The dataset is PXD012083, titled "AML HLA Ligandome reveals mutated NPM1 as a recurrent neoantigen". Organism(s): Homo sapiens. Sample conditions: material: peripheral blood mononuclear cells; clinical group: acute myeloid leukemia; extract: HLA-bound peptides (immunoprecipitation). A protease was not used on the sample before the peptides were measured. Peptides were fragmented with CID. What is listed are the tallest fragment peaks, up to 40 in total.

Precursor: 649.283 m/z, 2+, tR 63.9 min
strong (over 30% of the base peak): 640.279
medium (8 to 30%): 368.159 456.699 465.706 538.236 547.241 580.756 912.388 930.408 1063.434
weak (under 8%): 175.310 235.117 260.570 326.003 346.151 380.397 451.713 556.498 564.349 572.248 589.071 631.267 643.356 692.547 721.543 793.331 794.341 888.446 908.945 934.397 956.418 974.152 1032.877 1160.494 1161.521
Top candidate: HPESPSTGHYW
Estimated confidence: 99%
Mods: none
Elemental formula: C59H76N16O18
Calculated monoisotopic mass: 1296.5523 Da
Share of listed intensity explained: 77%
Backbone bonds with an ion: 5 of 10
Protein match: MAX gene-associated protein (MGA, Q8IWI9)
Peak labels:
368.159 → y2
934.397 → y8
1063.434 → y9
1160.494 → y10
580.756 → y10++
235.117 → b2
930.408 → b9
465.706 → b9++
547.241 → b10++
346.151 → b3-H2O
912.388 → b9-H2O
456.699 → b9-H2O++
538.236 → b10-H2O++
640.279 → parent-H2O++